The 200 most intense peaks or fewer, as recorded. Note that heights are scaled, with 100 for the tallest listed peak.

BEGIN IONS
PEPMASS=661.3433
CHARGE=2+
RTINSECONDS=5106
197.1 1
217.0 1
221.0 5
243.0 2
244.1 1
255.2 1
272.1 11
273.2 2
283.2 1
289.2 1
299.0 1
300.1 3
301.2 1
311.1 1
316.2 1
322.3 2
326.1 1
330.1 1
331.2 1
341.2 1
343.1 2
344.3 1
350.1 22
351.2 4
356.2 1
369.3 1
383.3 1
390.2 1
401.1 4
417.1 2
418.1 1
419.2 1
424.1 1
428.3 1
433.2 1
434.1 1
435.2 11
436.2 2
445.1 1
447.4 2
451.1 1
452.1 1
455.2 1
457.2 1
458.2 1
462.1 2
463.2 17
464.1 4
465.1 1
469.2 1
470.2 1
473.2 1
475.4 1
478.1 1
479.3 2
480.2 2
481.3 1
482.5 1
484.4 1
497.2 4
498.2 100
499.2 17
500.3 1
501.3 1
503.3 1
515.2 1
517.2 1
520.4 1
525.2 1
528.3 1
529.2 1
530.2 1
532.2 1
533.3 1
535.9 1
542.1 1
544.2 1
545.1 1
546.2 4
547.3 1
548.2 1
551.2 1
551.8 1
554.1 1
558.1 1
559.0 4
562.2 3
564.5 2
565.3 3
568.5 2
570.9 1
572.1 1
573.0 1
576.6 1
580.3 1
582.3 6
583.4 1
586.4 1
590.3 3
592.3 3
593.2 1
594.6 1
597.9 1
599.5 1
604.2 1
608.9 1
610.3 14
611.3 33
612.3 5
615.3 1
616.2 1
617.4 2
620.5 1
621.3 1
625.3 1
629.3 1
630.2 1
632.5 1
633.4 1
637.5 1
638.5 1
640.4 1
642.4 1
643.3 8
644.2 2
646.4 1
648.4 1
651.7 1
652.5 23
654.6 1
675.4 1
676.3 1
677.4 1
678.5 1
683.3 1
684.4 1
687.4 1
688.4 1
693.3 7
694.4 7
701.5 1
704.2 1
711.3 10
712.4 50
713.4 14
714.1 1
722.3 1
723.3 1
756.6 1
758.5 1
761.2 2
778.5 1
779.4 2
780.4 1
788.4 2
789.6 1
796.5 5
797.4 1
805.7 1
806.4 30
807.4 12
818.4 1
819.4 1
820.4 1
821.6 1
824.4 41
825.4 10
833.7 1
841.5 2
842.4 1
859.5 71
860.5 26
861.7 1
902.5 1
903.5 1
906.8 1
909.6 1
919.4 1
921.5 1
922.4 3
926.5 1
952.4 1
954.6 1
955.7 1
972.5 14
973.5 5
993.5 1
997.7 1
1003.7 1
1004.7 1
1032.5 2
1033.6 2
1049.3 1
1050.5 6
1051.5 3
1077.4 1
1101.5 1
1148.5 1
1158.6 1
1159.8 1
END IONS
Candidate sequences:
1) YGEIFTLPEPR [0.99]
Monoisotopic mass: 1320.6714 Da
Precursor error: +0.5 ppm
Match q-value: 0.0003
Species: Thermaerobacillus caldiproteolyticus
Neutral mass: 1320.672 Da
Order not fixed by the main ion series: Y1-G2, P10-R11
What each peak is: 221.0 b2, 272.1 y2, 350.1 b3, 351.2 b3 M+1, 401.1 y3, 435.2 a4, 463.2 b4, 464.1 b4 M+1, 498.2 y4, 499.2 y4 M+1, 582.3 a5, 592.3 b5-H2O, 593.2 b5-H2O M+1, 610.3 b5, 611.3 y5, 612.3 y5 M+1, 652.5 precursor-H2O(2+), 693.3 b6-H2O, 711.3 b6, 712.4 y6, 713.4 y6 M+1, 796.5 a7, 806.4 b7-H2O, 807.4 b7-H2O M+1, 824.4 b7, 825.4 b7 M+1, 859.5 y7, 860.5 y7 M+1, 972.5 y8, 973.5 y8 M+1, 1032.5 b9-H2O, 1050.5 b9, 1051.5 b9 M+1

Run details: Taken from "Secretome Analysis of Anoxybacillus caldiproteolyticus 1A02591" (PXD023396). Taxon: Thermaerobacillus caldiproteolyticus. Sample conditions: strain: 1A02591; material: culture supernatant (secretome); medium: casein medium (0.3% casein, 0.2% yeast extract, artificial seawater, pH 7.5); time: 12 h growth at 55°C; extract: TCA/acetone precipitated proteins, trypsin digest; genome: JAEILW000000000. Enzymatic digestion was performed using trypsin. Note that the data were acquired on LTQ Orbitrap Elite with CID fragmentation. Fragment masses are of low resolution, good to about 0.5 m/z.